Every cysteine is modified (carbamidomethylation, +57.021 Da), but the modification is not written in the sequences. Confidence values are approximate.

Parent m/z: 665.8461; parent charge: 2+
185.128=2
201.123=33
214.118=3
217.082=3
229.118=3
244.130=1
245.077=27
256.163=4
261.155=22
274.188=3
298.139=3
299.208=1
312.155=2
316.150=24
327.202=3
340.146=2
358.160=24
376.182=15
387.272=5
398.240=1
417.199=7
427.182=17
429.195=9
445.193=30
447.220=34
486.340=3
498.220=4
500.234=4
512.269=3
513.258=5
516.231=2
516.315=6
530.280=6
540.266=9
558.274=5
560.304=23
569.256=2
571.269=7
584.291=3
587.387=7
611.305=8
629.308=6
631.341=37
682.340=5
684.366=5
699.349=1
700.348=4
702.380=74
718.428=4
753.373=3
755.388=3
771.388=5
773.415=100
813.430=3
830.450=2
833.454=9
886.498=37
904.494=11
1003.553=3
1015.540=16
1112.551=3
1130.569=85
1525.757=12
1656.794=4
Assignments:
261.155: y(2) +NK
376.182: y(3) +D
447.220: y(4) +A
560.304: y(5) +I
631.341: y(6) +A
702.380: y(7) +A
773.415: y(8) +A
886.498: y(9) +L
1015.540: y(10) +E
1130.569: y(11) +D
201.123: b(2) +SI
316.150: b(3) +D
445.193: b(4) +E
558.274: b(5) +L
629.308: b(6) +A
700.348: b(7) +A
771.388: b(8) +A
244.130: y(2)-NH3
684.366: y(7)-H2O
1112.551: y(11)-H2O
298.139: b(3)-H2O
427.182: b(4)-H2O
540.266: b(5)-H2O
611.305: b(6)-H2O
682.340: b(7)-H2O
753.373: b(8)-H2O
417.199: a(4)
530.280: a(5)
185.128: internal LA
214.118: internal AAA
217.082: internal DE-CO
229.118: internal ID
245.077: internal DE
256.163: internal LAA
327.202: internal LAAA
358.160: internal IDE
429.195: internal DELA
Peptide call: SIDELAAAIADNK
Est. probability: 0.99
Monoisotopic mass: 1329.6776 Da; Precursor mass error: +0.0 ppm; Matched intensity: 86%; Cleavages seen: 10 of 12; Neutral mass: 1329.678 Da; Order taken from the database: S1-I2, N12-K13

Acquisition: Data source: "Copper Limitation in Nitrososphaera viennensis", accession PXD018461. The biological source of the sample is Nitrososphaera viennensis EN76. Conditions of this sample: strain: EN76; material: cells; treatment: copper limitation (TETA chelator); time: 13 days; extract: TRIzol protein extract. The digesting enzyme was trypsin. Mass spectrometer: Q Exactive Plus. Fragment peaks have been charge-reduced to 1+ wherever their charge could be determined.